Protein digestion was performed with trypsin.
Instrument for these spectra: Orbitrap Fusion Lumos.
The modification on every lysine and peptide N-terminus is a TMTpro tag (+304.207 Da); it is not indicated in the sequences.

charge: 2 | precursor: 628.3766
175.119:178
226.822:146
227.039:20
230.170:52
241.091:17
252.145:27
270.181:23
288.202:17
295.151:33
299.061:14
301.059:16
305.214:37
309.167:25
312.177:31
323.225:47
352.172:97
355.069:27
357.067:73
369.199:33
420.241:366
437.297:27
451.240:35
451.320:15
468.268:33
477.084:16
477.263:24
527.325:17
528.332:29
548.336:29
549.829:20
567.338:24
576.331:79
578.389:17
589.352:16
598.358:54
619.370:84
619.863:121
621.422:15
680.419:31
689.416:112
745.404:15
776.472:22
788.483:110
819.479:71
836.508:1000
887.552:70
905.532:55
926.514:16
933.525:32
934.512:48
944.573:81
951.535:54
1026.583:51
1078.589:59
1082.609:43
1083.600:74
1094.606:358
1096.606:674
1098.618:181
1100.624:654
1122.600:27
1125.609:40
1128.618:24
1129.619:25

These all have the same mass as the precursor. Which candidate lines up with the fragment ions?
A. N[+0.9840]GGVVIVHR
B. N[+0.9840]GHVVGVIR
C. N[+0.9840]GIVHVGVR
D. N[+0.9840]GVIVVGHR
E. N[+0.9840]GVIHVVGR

The peptide is N[+0.9840]GVIVVGHR (D).

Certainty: high
Fragment assignments: 175.12 -> y1; 270.18 -> internal GVI; 295.15 -> y2-NH3; 305.21 -> whole tag; 312.18 -> y2; 352.17 -> y3-NH3; 369.20 -> y3; 420.24 -> b1; 451.24 -> y4-NH3; 468.27 -> y4; 477.26 -> b2; 548.34 -> a3; 567.34 -> y5; 576.33 -> b3; 619.37 -> parent-H2O++; 619.86 -> parent-NH3++; 680.42 -> y6; 689.42 -> b4; 788.48 -> b5; 819.48 -> y8-NH3; 836.51 -> y8; 887.55 -> b6; 944.57 -> b7